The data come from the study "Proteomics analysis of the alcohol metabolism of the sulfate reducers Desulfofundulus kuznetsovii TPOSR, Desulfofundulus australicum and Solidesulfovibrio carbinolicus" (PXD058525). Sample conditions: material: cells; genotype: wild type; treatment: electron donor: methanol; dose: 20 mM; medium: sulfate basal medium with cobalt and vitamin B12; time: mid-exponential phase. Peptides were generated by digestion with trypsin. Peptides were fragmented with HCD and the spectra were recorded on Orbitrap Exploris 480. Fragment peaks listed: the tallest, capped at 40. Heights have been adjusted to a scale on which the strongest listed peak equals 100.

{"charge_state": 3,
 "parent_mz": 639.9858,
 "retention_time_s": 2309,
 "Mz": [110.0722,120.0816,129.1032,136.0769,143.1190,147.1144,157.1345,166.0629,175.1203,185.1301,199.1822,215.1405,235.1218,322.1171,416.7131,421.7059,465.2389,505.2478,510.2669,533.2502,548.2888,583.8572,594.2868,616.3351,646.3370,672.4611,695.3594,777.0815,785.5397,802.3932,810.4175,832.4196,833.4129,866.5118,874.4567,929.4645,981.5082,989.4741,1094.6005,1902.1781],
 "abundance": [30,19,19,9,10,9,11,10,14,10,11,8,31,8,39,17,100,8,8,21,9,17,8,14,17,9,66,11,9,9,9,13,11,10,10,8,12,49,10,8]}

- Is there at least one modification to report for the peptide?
  Yes (cyclisation to pyroglutamate on the N-terminus).

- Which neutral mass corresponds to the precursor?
  1916.936 Da; that is (m/z − 1.00728) times 3.

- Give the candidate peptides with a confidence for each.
    [-17.0265]-QNVAHLLDDPHFELMR 99%

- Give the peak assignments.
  [(465.2389, "y7 2+"), (695.3594, "y5"), (989.4741, "b9"), (416.7131, "y6 2+"), (235.1218, "PH internal"), (110.0722, "immonium H"), (533.2502, "b5"), (120.0816, "immonium F"), (646.3370, "b6"), (175.1203, "y1"), (832.4196, "y6"), (548.2888, "y4"), (929.4645, "y7")]